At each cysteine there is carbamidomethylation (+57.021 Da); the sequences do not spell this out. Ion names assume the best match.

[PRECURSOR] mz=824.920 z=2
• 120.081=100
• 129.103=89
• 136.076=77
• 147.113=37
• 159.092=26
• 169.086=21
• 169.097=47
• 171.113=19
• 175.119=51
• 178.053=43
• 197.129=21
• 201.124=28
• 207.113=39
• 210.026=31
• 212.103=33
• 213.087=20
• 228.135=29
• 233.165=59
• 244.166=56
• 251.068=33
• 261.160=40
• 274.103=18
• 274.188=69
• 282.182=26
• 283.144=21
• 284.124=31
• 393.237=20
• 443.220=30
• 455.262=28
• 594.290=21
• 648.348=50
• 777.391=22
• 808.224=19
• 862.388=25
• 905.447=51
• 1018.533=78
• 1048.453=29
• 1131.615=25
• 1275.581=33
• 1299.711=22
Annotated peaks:
y1+	175.119
y5+	648.348
y6+	777.391
y7+	905.447
y8+	1018.533
y9+	1131.615
y11+	1299.711
a2+	207.113
int. PAI	282.182
int. DPA	284.124
F immonium	120.081
Y immonium	136.076
Likeliest peptide: SFDPAILQEPNVYR (99%)
Bond coverage: 7 of 13 | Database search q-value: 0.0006 | Observed mass: 1647.825 Da | Residues whose order the peaks leave open: S1-D3, P4-A5, P10-Y13

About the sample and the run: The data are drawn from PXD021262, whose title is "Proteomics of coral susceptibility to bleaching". Experimental condition: organism: Montipora capitata; material: coral tissue and skeletal matrix. Digestion was done with trypsin. Fragmentation: HCD; instrument: Q Exactive.